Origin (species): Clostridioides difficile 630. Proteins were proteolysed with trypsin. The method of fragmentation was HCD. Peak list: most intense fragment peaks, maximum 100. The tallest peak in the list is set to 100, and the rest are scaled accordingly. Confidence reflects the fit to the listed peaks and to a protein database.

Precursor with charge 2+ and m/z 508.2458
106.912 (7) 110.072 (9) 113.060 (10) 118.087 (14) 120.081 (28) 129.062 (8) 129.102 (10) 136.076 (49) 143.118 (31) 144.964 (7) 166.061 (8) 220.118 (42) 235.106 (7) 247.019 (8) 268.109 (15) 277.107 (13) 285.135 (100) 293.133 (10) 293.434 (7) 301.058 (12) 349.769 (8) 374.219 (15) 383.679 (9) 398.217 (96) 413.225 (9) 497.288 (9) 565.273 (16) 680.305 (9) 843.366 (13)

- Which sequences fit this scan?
  1. FHIVGDNDV (95%)

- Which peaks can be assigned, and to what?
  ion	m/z
imm(H)	110.072
y1	118.087
imm(F)	120.081
b2	285.135
b7-NH3++	383.679
b3	398.217
b4	497.288

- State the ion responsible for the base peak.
  m/z: 285.135 | Ion: b2 | Description: the first 2 residues (FH), charge 1+

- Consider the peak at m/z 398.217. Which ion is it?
  At m/z 398.217 the ion is b3, which denotes the first 3 residues (FHI), charge 1+.

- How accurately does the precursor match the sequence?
  Against the calculated m/z of 508.2458, the error is 0.0 ppm.